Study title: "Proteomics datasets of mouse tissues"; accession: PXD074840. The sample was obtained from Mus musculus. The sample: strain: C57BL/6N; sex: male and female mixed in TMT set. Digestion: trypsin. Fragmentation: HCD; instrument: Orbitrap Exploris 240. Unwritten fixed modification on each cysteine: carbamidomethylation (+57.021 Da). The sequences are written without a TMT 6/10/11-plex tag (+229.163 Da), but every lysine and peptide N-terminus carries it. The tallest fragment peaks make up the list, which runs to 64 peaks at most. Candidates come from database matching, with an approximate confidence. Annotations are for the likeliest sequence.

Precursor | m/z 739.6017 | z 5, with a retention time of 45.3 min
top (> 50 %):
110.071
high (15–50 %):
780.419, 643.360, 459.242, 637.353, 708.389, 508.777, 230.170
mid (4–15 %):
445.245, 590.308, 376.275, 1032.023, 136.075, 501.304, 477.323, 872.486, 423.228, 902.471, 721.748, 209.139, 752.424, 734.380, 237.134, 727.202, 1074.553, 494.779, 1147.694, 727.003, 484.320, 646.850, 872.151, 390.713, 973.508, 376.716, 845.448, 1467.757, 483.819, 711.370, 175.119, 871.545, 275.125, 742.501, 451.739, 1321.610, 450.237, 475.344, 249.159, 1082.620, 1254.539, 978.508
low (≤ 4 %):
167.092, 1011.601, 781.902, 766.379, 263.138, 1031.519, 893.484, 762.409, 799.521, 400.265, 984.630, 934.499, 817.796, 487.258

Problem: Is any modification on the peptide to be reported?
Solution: Yes, oxidation on M18.

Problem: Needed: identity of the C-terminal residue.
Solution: Lysine, written K.

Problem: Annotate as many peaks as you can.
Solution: immonium H (110.071), immonium Y (136.075), internal HV-CO (209.139), cleaved tag (230.170), internal HV (237.134), internal VY (263.138), internal HH (275.125), y1 (376.275), b5^2 (390.713), y5^2 (423.228), b6-H2O^2 (450.237), y6^2 (451.739), b6^2 (459.242), y2 (477.323), y7^2 (487.258), b7^2 (508.777), b8^2 (590.308), y3 (637.353), b4 (643.360), b9^2 (646.850), y4 (708.389), b10^2 (711.370), b15^3 (721.748), y12-CH4SO^2 (734.380), a5 (752.424), b5-H2O (762.409), y12^2 (766.379), b5 (780.419), y5 (845.448), y20^3 (893.484), y6 (902.471), y7 (973.508), y8 (1074.553), y12-CH4SO (1467.757)

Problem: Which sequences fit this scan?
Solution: ALNDHHVYLEGTLLKPNM[+15.9949]VTAGHACTK
Certainty: high, 99%
Next best: none